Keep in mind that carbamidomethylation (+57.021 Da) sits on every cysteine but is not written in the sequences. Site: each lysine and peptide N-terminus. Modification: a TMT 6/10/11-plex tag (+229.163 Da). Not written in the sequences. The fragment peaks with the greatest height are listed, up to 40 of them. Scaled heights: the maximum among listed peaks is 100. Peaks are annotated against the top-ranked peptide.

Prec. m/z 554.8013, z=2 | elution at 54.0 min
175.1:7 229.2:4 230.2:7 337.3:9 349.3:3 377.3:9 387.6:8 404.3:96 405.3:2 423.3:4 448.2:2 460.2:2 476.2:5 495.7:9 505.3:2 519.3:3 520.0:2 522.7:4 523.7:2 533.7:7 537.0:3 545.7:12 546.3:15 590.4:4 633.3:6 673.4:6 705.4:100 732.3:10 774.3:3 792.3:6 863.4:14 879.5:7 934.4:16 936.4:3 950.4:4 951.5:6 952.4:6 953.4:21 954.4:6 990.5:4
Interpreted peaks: 175.1 = y1+, 404.3 = y4+, 519.3 = y5+, 633.3 = y6+, 732.3 = y7+, 377.3 = b1+, 476.2 = b2+, 590.4 = b3+, 705.4 = b4+, 792.3 = b5+, 863.4 = b6+, 934.4 = b7+, 229.2 = y2-NH3+, 774.3 = b5-H2O+, 349.3 = a1+, 448.2 = a2+, 545.7 = precursor-H2O++, 405.3 = y4+ M+1
Interpretation: FVNDSAAR (prob. 0.99)
Modified residues: only the fixed ones | Monoisotopic mass: 1107.5876 Da | Mass error: +0.4 ppm | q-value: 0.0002 | Protein's organism: Paratrimastix pyriformis | Precursor neutral mass: 1107.588 Da

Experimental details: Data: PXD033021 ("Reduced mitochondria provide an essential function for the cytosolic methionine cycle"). The biological source of the sample is Paratrimastix pyriformis. Conditions of this sample: material: cells; tmt channels: differential centrifugation subcellular fractions (LOPIT). Protein cleavage by trypsin. Acquisition details: instrument Orbitrap Fusion, fragmentation CID. MS2 resolution: low (0.5 m/z tolerance).